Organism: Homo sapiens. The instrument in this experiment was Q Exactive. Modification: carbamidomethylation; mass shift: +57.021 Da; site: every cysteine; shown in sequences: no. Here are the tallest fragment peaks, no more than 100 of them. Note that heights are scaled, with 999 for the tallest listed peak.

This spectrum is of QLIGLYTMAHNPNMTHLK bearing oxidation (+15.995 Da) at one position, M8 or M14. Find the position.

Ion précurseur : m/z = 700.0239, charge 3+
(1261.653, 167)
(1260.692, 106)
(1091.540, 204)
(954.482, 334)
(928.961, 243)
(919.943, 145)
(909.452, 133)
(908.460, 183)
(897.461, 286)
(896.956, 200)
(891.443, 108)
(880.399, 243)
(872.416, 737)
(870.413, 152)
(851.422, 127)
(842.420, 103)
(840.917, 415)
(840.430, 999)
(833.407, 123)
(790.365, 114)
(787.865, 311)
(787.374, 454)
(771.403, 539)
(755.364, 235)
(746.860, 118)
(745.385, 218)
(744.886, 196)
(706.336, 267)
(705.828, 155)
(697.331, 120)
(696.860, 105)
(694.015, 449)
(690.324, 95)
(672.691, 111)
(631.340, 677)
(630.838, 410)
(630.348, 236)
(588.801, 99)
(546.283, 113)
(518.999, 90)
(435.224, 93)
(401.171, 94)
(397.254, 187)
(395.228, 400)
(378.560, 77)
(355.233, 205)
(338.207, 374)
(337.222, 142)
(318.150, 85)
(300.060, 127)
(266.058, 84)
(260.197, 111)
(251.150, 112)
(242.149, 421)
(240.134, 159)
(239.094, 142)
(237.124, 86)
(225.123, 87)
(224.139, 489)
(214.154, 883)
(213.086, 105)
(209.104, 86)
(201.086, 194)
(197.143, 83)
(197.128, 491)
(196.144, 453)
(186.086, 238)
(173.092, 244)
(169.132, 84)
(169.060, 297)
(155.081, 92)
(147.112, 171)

QLIGLYTM(+15.99)AHNPNMTHLK, modified at M8. The ions y7 at 840.430, y8 at 954.482 and y9 at 1091.540 fit M8 and not M14.

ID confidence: 0.99
Annotation: 147.112 y1 | 209.104 int(AH) | 214.154 a2 | 224.139 b2-H2O | 225.123 b2-NH3 | 242.149 b2 | 251.150 int(HL) | 260.197 y2 | 337.222 b3-H2O | 338.207 b3-NH3 | 355.233 b3 | 395.228 b4-NH3 | 397.254 y3 | 435.224 int(GLYT) | 546.283 y9 2+ | 694.015 parent-H2O 3+ | 697.331 y12-NH3 2+ | 705.828 y12 2+ | 755.364 y13-CH4SO 2+ | 787.374 y13 2+ | 787.865 y13 2+ isotope | 840.430 y7 | 851.422 b15 2+ | 872.416 y15 2+ | 896.956 y16-CH4SO 2+ | 897.461 y16-CH4SO 2+ isotope | 919.943 b16 2+ | 928.961 y16 2+ | 954.482 y8 | 1091.540 y9